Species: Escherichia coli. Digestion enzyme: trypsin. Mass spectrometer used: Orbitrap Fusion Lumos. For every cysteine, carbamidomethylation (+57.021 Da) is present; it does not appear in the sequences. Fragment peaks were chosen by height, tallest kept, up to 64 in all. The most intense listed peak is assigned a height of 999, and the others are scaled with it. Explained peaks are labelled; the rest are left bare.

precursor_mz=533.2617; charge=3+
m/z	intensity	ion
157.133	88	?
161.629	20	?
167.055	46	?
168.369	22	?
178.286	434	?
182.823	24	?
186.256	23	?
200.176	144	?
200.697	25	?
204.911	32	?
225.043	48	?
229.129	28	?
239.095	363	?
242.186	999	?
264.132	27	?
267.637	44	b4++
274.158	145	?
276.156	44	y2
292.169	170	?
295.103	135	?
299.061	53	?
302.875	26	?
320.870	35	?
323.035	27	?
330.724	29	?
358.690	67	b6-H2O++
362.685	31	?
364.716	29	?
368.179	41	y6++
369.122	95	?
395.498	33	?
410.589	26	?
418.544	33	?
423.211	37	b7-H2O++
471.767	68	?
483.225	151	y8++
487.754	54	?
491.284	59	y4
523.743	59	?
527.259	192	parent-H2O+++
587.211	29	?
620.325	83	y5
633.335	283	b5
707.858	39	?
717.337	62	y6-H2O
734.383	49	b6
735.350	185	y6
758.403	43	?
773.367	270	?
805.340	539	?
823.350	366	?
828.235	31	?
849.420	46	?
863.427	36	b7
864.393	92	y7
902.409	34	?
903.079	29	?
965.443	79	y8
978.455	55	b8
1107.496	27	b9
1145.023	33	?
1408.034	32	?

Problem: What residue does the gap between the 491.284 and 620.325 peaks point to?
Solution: The gap is 129.041, which matches glutamate (E), residue mass 129.043.

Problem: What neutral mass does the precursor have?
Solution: That works out to 1596.763 Da: (m/z − 1.00728) × 3.

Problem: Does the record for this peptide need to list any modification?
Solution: None to report.

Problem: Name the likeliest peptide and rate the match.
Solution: RTFEVTEDESKEK
P(correct): 99%